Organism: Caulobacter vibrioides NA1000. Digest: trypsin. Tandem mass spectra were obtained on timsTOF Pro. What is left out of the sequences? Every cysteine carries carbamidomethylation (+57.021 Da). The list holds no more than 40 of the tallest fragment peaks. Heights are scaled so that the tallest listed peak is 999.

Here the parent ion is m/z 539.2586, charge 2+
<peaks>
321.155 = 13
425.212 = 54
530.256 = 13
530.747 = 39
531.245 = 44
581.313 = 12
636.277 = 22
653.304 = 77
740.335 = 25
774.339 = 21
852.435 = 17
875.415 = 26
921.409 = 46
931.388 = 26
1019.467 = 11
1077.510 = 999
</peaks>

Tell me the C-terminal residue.
R, that is, arginine.

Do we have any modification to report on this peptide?
None.

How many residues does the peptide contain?
Residue count: 8.

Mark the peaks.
[(321.155, "y2-17"), (425.212, "y3"), (530.256, "prec-18(2+)"), (530.747, "prec-17(2+)"), (531.245, "prec-17(2+) 13C"), (636.277, "b5-17"), (653.304, "b5"), (740.335, "b6"), (774.339, "y6"), (921.409, "y7"), (1077.510, "prec")]

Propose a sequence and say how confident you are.
RFAYDSYR
Confidence in the match: high

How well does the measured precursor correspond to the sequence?
m/z (calc) = 539.2592; error = -1.2 ppm.

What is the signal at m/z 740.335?
The peak at m/z 740.335 is the ion b6, which here means the first 6 residues (RFAYDS), charge 1+.